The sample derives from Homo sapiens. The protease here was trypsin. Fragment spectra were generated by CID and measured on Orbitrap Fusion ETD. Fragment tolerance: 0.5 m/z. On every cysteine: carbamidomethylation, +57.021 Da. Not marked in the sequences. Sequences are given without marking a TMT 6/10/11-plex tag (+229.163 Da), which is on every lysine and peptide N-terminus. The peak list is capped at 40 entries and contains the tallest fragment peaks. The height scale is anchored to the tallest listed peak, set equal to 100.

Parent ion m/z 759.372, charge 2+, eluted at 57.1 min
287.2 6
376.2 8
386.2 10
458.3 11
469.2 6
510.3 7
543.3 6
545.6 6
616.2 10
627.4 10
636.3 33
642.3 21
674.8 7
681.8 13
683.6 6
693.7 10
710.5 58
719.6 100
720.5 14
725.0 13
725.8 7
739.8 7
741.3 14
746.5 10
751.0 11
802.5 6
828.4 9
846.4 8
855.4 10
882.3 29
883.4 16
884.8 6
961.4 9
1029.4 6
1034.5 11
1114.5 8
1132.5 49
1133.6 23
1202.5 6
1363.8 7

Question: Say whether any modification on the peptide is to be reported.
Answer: Yes. Reportable: phosphorylation on Y9.

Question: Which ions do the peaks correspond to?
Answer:
636.3: y4
376.2: y5++
1132.5: y9
616.2: y10++
287.2: b1
386.2: b2
882.3: b7
961.4: y7-NH3
1114.5: y9-H2O
883.4: b7 iso1
1133.6: y9 iso1

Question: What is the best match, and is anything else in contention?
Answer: GVPGQVDFY[Phospho]AR
Match probability: 0.99

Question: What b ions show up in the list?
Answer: b1, b2 and b7.

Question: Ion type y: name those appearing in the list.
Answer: y4, y5, y9 and y10.